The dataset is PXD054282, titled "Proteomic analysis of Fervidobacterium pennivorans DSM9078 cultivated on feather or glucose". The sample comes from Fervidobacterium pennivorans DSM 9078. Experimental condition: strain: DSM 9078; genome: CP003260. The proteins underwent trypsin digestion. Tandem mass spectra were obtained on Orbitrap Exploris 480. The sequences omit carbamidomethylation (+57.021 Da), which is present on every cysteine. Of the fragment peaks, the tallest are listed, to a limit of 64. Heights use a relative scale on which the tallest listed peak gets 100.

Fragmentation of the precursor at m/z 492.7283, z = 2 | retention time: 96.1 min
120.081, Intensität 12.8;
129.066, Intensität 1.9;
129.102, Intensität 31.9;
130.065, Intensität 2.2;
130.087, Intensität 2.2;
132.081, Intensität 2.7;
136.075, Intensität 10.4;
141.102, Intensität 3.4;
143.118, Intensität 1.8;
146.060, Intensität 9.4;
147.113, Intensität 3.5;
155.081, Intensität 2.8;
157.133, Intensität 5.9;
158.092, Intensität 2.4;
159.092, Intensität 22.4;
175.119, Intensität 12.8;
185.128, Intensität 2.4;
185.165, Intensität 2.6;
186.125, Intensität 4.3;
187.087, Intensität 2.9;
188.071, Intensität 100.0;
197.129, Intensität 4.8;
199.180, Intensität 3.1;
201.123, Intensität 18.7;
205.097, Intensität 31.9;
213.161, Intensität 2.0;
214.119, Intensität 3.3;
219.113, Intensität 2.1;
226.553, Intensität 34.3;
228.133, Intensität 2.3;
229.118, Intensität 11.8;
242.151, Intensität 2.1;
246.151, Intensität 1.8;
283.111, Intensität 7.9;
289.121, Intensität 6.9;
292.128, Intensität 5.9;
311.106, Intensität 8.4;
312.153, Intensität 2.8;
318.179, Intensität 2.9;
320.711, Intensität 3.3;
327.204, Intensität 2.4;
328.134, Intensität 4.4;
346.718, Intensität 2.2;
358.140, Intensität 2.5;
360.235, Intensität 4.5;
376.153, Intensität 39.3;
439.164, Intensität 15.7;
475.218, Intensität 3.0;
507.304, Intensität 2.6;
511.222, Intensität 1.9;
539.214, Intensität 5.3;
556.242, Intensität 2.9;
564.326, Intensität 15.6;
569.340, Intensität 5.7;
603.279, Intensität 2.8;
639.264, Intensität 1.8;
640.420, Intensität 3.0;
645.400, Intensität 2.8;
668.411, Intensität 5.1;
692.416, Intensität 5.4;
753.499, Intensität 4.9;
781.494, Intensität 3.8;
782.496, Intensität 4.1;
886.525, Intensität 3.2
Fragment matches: 205.097 y1 | 318.179 y2 | 229.118 b2 | 376.153 b3 | 539.214 b4 | 187.087 y1-H2O | 312.153 b3-CH4SO | 358.140 b3-H2O | 475.218 b4-CH4SO | 603.279 b5-CH4SO | 201.123 a2 | 511.222 a4 | 439.164 int M(+15.99)YQ | 136.075 immonium Y | 159.092 immonium W
Peptide candidates:
1) DIM(+15.99)YQIW, secure, 98%
PTMs: oxidation on M3
Chemical formula: C46H65N9O13S
Calculated monoisotopic mass: 983.4423 Da
Precursor error: -0.2 ppm
Bonds covered: 5 of 6
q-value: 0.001
From protein: Maltose-binding periplasmic protein (Ferpe_0984, H9UC51)
Protein's organism: Fervidobacterium pennivorans
Neutral mass: 983.442 Da
Specificity: one end was not made by the enzyme
Order not shown by the fragments: D1-I2